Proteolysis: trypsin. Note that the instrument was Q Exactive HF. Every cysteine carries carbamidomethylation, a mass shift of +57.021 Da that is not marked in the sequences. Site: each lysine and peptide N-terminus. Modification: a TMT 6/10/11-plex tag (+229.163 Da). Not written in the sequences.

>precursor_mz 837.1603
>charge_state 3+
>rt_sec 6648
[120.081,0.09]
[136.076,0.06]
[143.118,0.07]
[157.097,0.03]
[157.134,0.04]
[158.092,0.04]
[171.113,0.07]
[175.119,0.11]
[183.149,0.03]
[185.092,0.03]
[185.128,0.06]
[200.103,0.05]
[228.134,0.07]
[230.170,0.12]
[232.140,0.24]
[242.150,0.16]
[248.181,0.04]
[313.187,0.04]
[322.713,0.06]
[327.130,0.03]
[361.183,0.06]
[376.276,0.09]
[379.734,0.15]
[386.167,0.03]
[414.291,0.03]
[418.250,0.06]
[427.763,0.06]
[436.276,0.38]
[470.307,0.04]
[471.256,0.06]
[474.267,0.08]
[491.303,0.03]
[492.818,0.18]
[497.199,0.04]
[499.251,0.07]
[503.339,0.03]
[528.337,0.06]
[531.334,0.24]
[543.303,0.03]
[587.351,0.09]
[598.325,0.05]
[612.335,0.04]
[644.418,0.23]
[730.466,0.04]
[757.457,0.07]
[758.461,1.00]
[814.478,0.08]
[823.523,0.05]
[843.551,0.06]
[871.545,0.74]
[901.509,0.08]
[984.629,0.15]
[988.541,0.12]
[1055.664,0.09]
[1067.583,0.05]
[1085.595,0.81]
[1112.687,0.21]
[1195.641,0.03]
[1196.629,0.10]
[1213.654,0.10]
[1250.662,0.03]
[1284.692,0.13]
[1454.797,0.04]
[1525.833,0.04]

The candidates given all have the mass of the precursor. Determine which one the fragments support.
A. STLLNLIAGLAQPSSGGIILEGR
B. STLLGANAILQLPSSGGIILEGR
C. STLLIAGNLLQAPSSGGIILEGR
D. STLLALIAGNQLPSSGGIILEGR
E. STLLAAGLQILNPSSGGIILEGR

A; STLLNLIAGLAQPSSGGIILEGR.

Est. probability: 99%
Assigned peaks: 175.119 [y1], 232.140 [y2], 361.183 [y3], 474.267 [y4], 587.351 [y5], 757.457 [y7], 814.478 [y8], 901.509 [y9], 988.541 [y10], 1085.595 [y11], 543.303 [y11²⁺], 1213.654 [y12], 1284.692 [y13], 1454.797 [y15], 1525.833 [y16], 418.250 [b2], 531.334 [b3], 644.418 [b4], 758.461 [b5], 871.545 [b6], 984.629 [b7], 1055.664 [b8], 1112.687 [b9], 158.092 [y1-NH3], 1067.583 [y11-H2O], 1195.641 [y12-H2O], 1196.629 [y12-NH3], 598.325 [y12-H2O²⁺], 503.339 [a3], 730.466 [a5], 843.551 [a6], 143.118 [int GL-CO], 157.097 [int PS-CO], 157.134 [int IA-CO], 171.113 [int GL], 185.092 [int PS], 185.128 [int IA], 200.103 [int AQ], 228.134 [int LN], 242.150 [int IAG], 313.187 [int LAQ], 386.167 [int PSSGG], 499.251 [int PSSGGI], 230.170 [tag ion]